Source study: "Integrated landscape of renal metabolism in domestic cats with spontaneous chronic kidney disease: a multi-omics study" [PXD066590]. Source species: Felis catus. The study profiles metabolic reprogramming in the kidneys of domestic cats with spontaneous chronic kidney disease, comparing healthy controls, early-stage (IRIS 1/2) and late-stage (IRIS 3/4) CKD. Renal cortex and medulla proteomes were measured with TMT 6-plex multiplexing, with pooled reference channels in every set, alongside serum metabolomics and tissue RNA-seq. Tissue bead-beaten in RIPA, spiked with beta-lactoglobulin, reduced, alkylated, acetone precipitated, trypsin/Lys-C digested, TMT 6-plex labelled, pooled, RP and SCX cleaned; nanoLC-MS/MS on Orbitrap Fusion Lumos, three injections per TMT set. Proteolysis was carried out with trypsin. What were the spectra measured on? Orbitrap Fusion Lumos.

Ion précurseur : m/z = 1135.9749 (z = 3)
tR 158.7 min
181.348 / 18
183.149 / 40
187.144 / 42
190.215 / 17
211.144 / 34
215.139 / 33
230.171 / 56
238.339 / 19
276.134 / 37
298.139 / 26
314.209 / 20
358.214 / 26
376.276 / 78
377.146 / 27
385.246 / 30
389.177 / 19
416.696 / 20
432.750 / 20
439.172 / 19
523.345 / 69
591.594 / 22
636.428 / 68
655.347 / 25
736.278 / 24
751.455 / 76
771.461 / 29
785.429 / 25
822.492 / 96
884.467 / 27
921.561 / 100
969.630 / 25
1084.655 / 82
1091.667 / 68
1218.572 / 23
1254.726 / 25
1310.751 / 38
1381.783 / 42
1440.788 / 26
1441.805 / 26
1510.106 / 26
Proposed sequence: TIVAINK[TMT6plex]DPEAPIFQVADYGIVADLFK[TMT6plex] - 99%
Modified residues: a TMT 6/10/11-plex tag on K7 and a TMT 6/10/11-plex tag on K27; Molecular formula: C154[13C]8H255N33[15N]2O44; Intensity explained: 76%; Bond coverage: 16 of 26; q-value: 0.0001; Protein match: Electron transfer flavoprotein subunit alpha, mitochondrial (ETFA, A0ABI7Y222); Protein positions: 380-406; Taxon: Felis catus; Neutral mass: 3404.903 Da; Order not shown by the fragments: T1-I2, I5-K7, P9-E10, P12-V16, A17-D18, G20-I21
Ion assignments: 183.149 internal-PI-CO | 187.144 a2 | 211.144 internal-PI | 215.139 b2 | 230.171 intact tag | 276.134 internal-FQ | 298.139 internal-PEA | 314.209 b3 | 358.214 internal-PIF | 376.276 y1 | 385.246 b4 | 523.345 y2 | 636.428 y3 | 655.347 internal-PEAPIF | 751.455 y4 | 822.492 y5 | 921.561 y6 | 969.630 b7 | 1084.655 b8 | 1091.667 y8 | 1254.726 y9 | 1310.751 b10 | 1381.783 b11 | 1440.788 y11